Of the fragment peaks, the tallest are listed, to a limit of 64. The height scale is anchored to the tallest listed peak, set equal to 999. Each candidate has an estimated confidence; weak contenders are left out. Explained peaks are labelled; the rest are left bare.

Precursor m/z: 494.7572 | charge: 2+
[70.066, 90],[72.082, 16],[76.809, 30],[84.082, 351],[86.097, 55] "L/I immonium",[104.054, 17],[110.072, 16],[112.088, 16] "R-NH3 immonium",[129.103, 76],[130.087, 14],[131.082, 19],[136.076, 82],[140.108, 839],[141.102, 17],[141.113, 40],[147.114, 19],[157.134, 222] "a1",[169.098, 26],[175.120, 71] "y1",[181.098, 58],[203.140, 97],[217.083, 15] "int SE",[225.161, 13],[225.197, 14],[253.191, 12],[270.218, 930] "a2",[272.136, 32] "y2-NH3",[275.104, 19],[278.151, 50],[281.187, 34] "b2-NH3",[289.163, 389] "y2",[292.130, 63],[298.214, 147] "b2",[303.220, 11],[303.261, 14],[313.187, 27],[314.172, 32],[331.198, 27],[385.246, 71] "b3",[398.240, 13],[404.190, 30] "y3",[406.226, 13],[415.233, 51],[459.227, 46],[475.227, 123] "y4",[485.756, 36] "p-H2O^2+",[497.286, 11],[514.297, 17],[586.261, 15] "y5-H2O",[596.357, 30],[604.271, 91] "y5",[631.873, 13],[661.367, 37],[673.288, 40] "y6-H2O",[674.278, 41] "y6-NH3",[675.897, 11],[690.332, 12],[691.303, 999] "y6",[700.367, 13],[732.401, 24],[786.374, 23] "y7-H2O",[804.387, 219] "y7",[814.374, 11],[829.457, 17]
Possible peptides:
#1 K(prop)LSEADNR | 0.90
Modifications: propionylation on K1 | Elemental formula: C40H69N13O16 | Precursor mass error: +1.3 ppm | Matched intensity: 60% | Bonds covered: 7 of 7 | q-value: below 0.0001 | From protein: Translocon-associated protein subunit gamma (SSR3, Q9UNL2) | Order taken from the database: none

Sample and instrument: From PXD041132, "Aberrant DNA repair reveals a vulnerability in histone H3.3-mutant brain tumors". Source organism: Homo sapiens. The sample: strain: U2OS; material: cells (histone gel bands from total extract). The proteins were cleaved with trypsin. These are HCD spectra acquired on Q Exactive HF.